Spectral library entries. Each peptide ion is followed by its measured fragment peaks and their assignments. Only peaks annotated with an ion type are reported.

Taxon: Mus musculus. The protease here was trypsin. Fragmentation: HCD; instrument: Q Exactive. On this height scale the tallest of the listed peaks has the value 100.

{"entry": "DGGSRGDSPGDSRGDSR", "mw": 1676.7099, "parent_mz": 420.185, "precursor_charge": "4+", "masses": [145.0608, 173.0559, 175.1194, 185.0923, 262.1511, 316.1501, 339.1702, 416.1894, 425.1945, 473.7218, 517.2379, 521.5726, 521.9052, 829.3510], "heights": [16, 18, 19, 7, 100, 12, 69, 27, 34, 35, 16, 15, 21, 11], "ann": ["a2", "b2", "y1", "int SP", "y2", "y9+++", "y6++", "y4-H2O", "y8++", "y9++", "y10++", "y16+++", "y16+++ 13C", "b9"]}
Conf.: confident

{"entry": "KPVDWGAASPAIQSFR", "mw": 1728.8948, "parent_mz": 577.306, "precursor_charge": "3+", "masses": [120.0807, 141.1019, 158.0924, 159.0914, 169.0967, 175.1185, 256.1285, 282.1802, 312.1552, 322.1868, 325.2227, 325.6828, 377.6969, 409.2190, 409.7286, 440.2480, 453.2440, 519.2699, 520.2527, 537.2769, 650.3606, 683.3530, 721.3981, 754.3865, 818.4503, 825.4225, 894.4457, 905.4858, 912.4572, 1080.5447], "heights": [70, 15, 5, 11, 28, 16, 6, 6, 9, 6, 5, 6, 5, 29, 67, 5, 6, 6, 12, 67, 60, 20, 51, 42, 100, 34, 13, 13, 29, 14], "ann": ["immonium F", "int PA-CO", "y1-NH3", "immonium W", "int PA", "y1", "int ASP", "int PAI", "int PVD", "y2", "b3", "y5++", "b7++", "y3", "y7++", "b4", "y8++", "y4-H2O", "y4-NH3", "y4", "y5", "b6", "y6", "b7", "y7", "b8", "b9-H2O", "y8", "b9", "b11"]}
Conf.: confident

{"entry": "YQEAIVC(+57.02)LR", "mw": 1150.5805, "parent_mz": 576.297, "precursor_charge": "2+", "masses": [84.0448, 86.0969, 101.0712, 102.0551, 136.0756, 175.1184, 201.0868, 240.0972, 258.1076, 264.1340, 275.1024, 288.2010, 292.1287, 329.1444, 421.1690, 448.2316, 475.1816, 485.7593, 492.2090, 547.3013, 660.3845, 731.4209, 842.4560, 860.4647, 971.4940], "heights": [10, 61, 14, 3, 100, 9, 4, 5, 6, 3, 14, 3, 35, 4, 6, 12, 3, 8, 4, 21, 16, 23, 3, 49, 7], "ann": ["immonium E-H2O", "immonium L/I", "immonium Q", "immonium E", "immonium Y", "y1", "int EA", "int QE-H2O", "int QE", "a2", "b2-NH3", "y2", "b2", "int QEA", "b3", "y3", "b4-NH3", "y8-H2O++", "b4", "y4", "y5", "y6", "y7-H2O", "y7", "y8-NH3"]}
Conf.: confident